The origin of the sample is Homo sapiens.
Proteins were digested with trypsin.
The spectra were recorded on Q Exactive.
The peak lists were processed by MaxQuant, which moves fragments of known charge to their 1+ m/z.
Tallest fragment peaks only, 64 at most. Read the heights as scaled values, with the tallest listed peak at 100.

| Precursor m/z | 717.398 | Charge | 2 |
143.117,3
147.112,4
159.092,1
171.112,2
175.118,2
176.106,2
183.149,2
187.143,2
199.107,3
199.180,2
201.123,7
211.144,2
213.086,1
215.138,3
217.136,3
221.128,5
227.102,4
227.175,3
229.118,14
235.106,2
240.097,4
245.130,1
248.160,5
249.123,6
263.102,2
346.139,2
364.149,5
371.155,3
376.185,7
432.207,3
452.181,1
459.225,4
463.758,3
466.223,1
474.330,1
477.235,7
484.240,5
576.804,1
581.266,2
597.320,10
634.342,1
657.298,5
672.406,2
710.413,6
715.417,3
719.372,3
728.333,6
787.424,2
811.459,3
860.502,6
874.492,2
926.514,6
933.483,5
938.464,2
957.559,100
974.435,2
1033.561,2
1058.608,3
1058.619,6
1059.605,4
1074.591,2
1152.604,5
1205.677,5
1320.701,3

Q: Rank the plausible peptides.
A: {"IDFTPGSELLITK": "firm, 99%"}

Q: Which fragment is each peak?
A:
y1: 147.112
y2: 248.160
y4: 474.330
y8: 860.502
y9: 957.559
y10: 1058.608
y11: 1205.677
y12: 1320.701
b2: 229.118
b3: 376.185
b4: 477.235
b4-H2O: 459.225
a2: 201.123
TP-CO internal: 171.112
IT-CO internal: 187.143
TP internal: 199.107
LL-CO internal: 199.180
IT internal: 215.138
FT-CO internal: 221.128
LL internal: 227.175
DF-CO internal: 235.106
FT internal: 249.123
DF internal: 263.102
DFT-H2O internal: 346.139
DFT internal: 364.149
PGSE internal: 371.155
PGSEL internal: 484.240
PGSELL internal: 597.320

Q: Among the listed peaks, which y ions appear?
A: y1, y2, y4, y8, y9, y10, y11 and y12.